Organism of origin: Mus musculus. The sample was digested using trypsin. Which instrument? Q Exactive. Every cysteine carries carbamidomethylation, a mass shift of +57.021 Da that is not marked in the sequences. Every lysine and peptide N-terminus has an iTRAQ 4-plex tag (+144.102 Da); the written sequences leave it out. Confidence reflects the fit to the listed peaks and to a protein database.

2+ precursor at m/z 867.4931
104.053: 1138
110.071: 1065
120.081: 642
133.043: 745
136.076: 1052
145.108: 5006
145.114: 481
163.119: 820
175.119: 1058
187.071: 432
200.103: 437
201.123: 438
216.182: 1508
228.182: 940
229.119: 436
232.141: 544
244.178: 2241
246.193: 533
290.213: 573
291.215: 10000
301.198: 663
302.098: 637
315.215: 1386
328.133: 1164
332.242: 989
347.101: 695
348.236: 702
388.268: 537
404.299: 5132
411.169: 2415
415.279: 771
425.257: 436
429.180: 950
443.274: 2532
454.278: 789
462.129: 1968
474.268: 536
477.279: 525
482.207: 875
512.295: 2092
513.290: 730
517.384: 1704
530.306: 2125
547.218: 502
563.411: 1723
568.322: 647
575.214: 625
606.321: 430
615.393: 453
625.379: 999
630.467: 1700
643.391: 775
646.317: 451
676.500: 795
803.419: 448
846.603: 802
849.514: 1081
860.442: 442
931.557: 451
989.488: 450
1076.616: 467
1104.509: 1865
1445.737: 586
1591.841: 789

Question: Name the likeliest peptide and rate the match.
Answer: VAQSLCGEDLIIK (0.99)

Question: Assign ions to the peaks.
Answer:
immonium C(cam): 133.04
tag ion: 145.11
internal GE: 187.07
internal AQ: 200.10
internal SL: 201.12
a1: 216.18
internal DL: 229.12
b1: 244.18
y1: 291.22
internal GED: 302.10
b2: 315.22
internal CGE: 347.10
y2: 404.30
a3: 415.28
b3: 443.27
internal CGED: 462.13
b4-H2O: 512.30
y3: 517.38
b4: 530.31
a5: 615.39
b5-H2O: 625.38
y4: 630.47
b5: 643.39
b6: 803.42
b7: 860.44
y7: 931.56
b8: 989.49
b9: 1104.51

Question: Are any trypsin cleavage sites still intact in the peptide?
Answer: No missed sites.